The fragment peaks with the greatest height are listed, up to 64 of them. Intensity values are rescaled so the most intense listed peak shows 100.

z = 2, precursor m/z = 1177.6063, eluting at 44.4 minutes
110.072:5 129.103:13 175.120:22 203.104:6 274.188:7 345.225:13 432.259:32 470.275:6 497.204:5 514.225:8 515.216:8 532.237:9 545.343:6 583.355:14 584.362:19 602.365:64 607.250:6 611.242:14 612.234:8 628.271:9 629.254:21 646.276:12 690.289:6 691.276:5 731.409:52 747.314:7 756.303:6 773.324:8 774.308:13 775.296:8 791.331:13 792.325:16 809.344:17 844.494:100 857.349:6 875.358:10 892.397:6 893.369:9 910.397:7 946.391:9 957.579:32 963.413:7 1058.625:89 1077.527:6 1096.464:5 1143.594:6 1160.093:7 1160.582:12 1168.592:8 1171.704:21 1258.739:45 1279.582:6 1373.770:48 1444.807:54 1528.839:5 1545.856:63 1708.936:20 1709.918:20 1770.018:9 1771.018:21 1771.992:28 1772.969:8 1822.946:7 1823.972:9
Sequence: TTGTGNNYTADSITILEGLSAVR
Match probability: 99%
Chemical formula: C99H164N28O38 | Monoisotopic mass: 2353.1761 Da | Intensity explained: 75% | From protein: DNA gyrase subunit B (gyrB, Q72G57) | Protein positions: 2-24 | Order not shown by the fragments: G3-N6
Assigned peaks: y8 (844.494), y10 (1058.625), y6 (602.365), y15 (1545.856), y14 (1444.807), y7 (731.409), y13 (1373.770), y12 (1258.739), y9 (957.579), y4 (432.259), y1 (175.120), y11 (1171.704), b7-NH3 (629.254), y16 (1708.936), y6-H2O (584.362), b8 (809.344), b8-NH3 (792.325), b8-H2O (791.331), y3 (345.225), b7 (646.276), b7-H2O (628.271), b9-NH3 (893.369), b6 (532.237), b6-H2O (514.225), precursor-H2O++ (1168.592), b6-NH3 (515.216), y2 (274.188), y17 (1822.946), b10-H2O (963.413), b9 (910.397), y5 (545.343), b2 (203.104), b11 (1096.464), y15-NH3 (1528.839)

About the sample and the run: The study covers Nitratidesulfovibrio vulgaris str. Hildenborough and Methanococcus maripaludis S2. Sample conditions: material: whole cells; medium: CCMA medium, anaerobic, 37 °C; time: stationary phase. Enzyme: trypsin. MS2 spectra: HCD, acquired on Orbitrap Exploris 480.